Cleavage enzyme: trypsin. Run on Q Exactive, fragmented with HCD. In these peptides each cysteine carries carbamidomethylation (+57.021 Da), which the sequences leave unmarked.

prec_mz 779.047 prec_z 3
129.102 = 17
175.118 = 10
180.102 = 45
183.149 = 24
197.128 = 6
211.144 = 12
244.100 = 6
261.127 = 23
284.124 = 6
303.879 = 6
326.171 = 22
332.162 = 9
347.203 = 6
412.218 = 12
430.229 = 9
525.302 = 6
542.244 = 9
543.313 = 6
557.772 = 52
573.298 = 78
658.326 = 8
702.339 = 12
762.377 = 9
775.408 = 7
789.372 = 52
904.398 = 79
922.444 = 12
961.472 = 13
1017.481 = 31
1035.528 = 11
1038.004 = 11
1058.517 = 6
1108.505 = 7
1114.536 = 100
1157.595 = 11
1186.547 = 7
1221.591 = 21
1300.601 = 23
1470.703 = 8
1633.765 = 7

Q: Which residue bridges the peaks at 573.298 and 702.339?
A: The interval measures 129.041 and matches glutamate (E), residue mass 129.043.

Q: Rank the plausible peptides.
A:
- IM[Oxidation]AQNKYGIGEPLDSEPETAR [confident, 99%]

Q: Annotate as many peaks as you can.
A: 175.118 y(1); 183.149 int PL-CO; 197.128 b(2)-CH4SO; 211.144 int PL; 261.127 b(2); 284.124 int GEP; 326.171 int PLD; 332.162 b(3); 347.203 y(3); 542.244 int PLDSE; 557.772 y(10)++; 573.298 y(5); 702.339 y(6); 789.372 y(7); 904.398 y(8); 922.444 b(8); 1017.481 y(9); 1035.528 b(9); 1038.004 y(19)++; 1114.536 y(10); 1157.595 b(11)-CH4SO; 1221.591 b(11); 1300.601 y(12); 1470.703 y(14)

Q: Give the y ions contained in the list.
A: y1, y3, y5, y6, y7, y8, y9, y10, y12, y14 and y19.

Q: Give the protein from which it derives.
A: Titin (TTN, Q8WZ42), residues 17218 to 17238.

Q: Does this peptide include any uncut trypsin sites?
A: 1, C-terminal to K6.